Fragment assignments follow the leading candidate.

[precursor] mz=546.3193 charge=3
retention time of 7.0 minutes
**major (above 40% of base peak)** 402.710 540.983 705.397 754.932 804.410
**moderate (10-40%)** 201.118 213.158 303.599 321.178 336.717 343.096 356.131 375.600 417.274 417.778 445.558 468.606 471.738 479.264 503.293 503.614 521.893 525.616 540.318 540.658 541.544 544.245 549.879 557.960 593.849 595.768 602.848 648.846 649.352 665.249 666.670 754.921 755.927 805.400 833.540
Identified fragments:
321.178: y_3
402.710: y_8(2+)
417.274: b_7(2+)
540.318: precursor-H2O(3+)
648.846: y_12(2+)
649.352: y_12(2+) 13C
705.397: y_13(2+)
754.921: y_14(2+)
804.410: y_8
833.540: b_7
Possible sequences:
1) KVLKQVHPDTGISSK 0.90
Modified residues: none; Formula: C72H125N21O22; Monoisotopic mass: 1635.9308 Da; Precursor error: +3.2 ppm; Measured neutral mass: 1635.936 Da; Order not shown by the fragments: K4-H7, P8-I12, S13-K15

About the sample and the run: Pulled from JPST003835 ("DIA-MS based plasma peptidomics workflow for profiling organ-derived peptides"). The sample derives from Mus musculus. Conditions of this sample: material: muscle; extract: endogenous peptide extract. No enzymatic digestion preceded the measurement of these peptides. The experiment used timsTOF HT as its mass spectrometer.